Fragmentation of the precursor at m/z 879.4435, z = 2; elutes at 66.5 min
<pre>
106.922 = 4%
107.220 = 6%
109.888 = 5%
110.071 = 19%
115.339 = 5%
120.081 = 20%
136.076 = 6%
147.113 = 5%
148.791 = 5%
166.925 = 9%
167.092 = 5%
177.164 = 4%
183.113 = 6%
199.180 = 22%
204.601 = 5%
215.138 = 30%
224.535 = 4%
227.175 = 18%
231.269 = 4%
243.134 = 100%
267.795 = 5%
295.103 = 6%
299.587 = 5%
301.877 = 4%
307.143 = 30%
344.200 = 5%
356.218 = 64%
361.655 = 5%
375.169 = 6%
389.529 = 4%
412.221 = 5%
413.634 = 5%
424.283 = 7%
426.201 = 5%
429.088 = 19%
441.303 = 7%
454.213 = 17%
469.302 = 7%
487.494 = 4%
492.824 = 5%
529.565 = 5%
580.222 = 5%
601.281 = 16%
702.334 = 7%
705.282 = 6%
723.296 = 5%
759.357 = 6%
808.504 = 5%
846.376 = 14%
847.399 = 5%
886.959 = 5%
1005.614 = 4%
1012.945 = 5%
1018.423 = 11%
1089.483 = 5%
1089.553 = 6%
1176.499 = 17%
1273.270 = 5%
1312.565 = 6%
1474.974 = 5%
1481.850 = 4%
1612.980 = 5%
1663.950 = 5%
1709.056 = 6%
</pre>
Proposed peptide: LELLLSAGDSGTFFC(+57.02)K
Confidence in the match: very high
Competing matches: none
PTMs: carbamidomethylation on C15
Chemical formula: C79H124N18O25S
Calculated mass: 1756.8706 Da
Share of listed intensity explained: 59%
Cleavages seen: 12 of 15
Source protein: Megakaryocyte and platelet inhibitory receptor G6b (MPIG6B, O95866)
Protein positions: 94-109
Organism: Homo sapiens
Order taken from the database: L1-E2, S6-A7, G8-D9
Peak assignments:
<pre>
106.922 = 4% unknown
107.220 = 6% unknown
109.888 = 5% unknown
110.071 = 19% unknown
115.339 = 5% unknown
120.081 = 20% imm. F
136.076 = 6% unknown
147.113 = 5% y1
148.791 = 5% unknown
166.925 = 9% unknown
167.092 = 5% unknown
177.164 = 4% unknown
183.113 = 6% unknown
199.180 = 22% internal LL-CO
204.601 = 5% unknown
215.138 = 30% a2
224.535 = 4% unknown
227.175 = 18% internal LL
231.269 = 4% unknown
243.134 = 100% b2
267.795 = 5% unknown
295.103 = 6% unknown
299.587 = 5% unknown
301.877 = 4% unknown
307.143 = 30% y2
344.200 = 5% unknown
356.218 = 64% b3
361.655 = 5% unknown
375.169 = 6% unknown
389.529 = 4% unknown
412.221 = 5% unknown
413.634 = 5% unknown
424.283 = 7% unknown
426.201 = 5% unknown
429.088 = 19% unknown
441.303 = 7% a4
454.213 = 17% y3
469.302 = 7% b4
487.494 = 4% unknown
492.824 = 5% unknown
529.565 = 5% unknown
580.222 = 5% unknown
601.281 = 16% y4
702.334 = 7% y5
705.282 = 6% unknown
723.296 = 5% unknown
759.357 = 6% y6
808.504 = 5% unknown
846.376 = 14% y7
847.399 = 5% unknown
886.959 = 5% unknown
1005.614 = 4% unknown
1012.945 = 5% unknown
1018.423 = 11% y9
1089.483 = 5% unknown
1089.553 = 6% unknown
1176.499 = 17% y11
1273.270 = 5% unknown
1312.565 = 6% unknown
1474.974 = 5% unknown
1481.850 = 4% unknown
1612.980 = 5% unknown
1663.950 = 5% unknown
1709.056 = 6% unknown
</pre>

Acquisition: Biological source: Homo sapiens. Proteolysis was carried out with trypsin. Fragmentation | HCD.